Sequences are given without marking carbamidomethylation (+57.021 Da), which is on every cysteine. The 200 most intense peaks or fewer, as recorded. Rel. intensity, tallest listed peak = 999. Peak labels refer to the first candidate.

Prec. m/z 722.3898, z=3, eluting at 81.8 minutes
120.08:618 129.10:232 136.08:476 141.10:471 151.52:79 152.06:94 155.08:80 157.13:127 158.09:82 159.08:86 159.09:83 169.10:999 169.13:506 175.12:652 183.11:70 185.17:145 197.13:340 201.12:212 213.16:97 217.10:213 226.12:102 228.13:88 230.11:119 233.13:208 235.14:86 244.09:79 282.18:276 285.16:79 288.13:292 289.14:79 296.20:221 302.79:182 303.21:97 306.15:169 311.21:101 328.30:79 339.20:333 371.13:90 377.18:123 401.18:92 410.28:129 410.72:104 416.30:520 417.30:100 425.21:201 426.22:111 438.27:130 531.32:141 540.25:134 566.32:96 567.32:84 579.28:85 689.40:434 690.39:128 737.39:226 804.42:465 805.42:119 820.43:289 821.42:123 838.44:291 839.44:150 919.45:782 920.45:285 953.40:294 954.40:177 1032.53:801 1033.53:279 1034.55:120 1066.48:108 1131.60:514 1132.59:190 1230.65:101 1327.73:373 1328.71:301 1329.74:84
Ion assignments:
m/z 141.10: a2
m/z 158.09: y1-NH3
m/z 159.08: int. SA
m/z 169.10: b2
m/z 169.13: int. PV-CO
m/z 175.12: y1
m/z 185.17: int. VI-CO
m/z 197.13: int. PV
m/z 213.16: int. VI
m/z 228.13: int. VGA
m/z 282.18: b3
m/z 296.20: int. PVV
m/z 303.21: y2
m/z 311.21: a4
m/z 339.20: b4
m/z 410.28: a5
m/z 416.30: y3
m/z 417.30: y3 M+1
m/z 438.27: b5
m/z 531.32: y4
m/z 566.32: b7
m/z 689.40: y6
m/z 690.39: y6 M+1
m/z 737.39: b9
m/z 804.42: y7
m/z 805.42: y7 M+1
m/z 820.43: b10-H2O
m/z 838.44: b10
m/z 839.44: b10 M+1
m/z 919.45: y8
m/z 1032.53: y9
m/z 1033.53: y9 M+1
m/z 1034.55: b12
m/z 1131.60: y10
m/z 1230.65: y11
m/z 1327.73: y12
Top hit: PAIGVGAGNTPVVIDDSADIKR (0.99)
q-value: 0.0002 | Observed mass: 2164.148 Da

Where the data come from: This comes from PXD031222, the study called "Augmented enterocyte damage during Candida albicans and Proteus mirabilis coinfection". Species listed for the study: Candida albicans and Proteus mirabilis HI4320. Recorded for this sample: strain: HI4320; medium: KBM cell culture medium; treatment: none (unconditioned medium); time: 5 h. Protein digestion was performed with trypsin. MS used: Q Exactive HF.